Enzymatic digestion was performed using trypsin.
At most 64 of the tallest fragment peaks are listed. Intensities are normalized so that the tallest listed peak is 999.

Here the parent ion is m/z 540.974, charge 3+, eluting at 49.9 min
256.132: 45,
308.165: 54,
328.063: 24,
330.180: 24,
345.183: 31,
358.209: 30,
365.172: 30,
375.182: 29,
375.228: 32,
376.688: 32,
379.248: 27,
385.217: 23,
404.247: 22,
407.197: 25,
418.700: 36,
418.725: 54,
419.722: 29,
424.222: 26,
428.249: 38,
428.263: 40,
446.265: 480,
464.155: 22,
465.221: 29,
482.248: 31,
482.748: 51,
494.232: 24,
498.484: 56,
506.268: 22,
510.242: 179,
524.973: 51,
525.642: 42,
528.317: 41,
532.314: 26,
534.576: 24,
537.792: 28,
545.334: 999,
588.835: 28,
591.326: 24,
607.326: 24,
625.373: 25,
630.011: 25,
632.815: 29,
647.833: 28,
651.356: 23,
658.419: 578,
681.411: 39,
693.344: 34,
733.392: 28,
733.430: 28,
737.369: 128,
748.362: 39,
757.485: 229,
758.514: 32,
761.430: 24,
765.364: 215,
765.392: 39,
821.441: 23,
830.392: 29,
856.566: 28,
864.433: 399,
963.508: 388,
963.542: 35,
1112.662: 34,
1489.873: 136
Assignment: MAGLHPSAVVIVATVR (confident)
Modifications: none; Calculated mass: 1619.9181 Da; Intensity explained: 73%; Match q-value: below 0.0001; Order taken from the database: A2-G3, L4-H5, P6-A8, T14-R16
Annotated peaks:
m/z 358.209: y(3)-NH3
m/z 375.228: y(3)
m/z 379.248: y(7)²⁺
m/z 428.263: y(4)-H2O
m/z 446.265: y(4)
m/z 482.248: b(10)²⁺
m/z 510.242: b(5)
m/z 528.317: y(5)-NH3
m/z 545.334: y(5)
m/z 658.419: y(6)
m/z 681.411: y(13)²⁺
m/z 737.369: a(8)
m/z 757.485: y(7)
m/z 765.364: b(8)
m/z 856.566: y(8)
m/z 864.433: b(9)
m/z 963.508: b(10)
m/z 1489.873: y(15)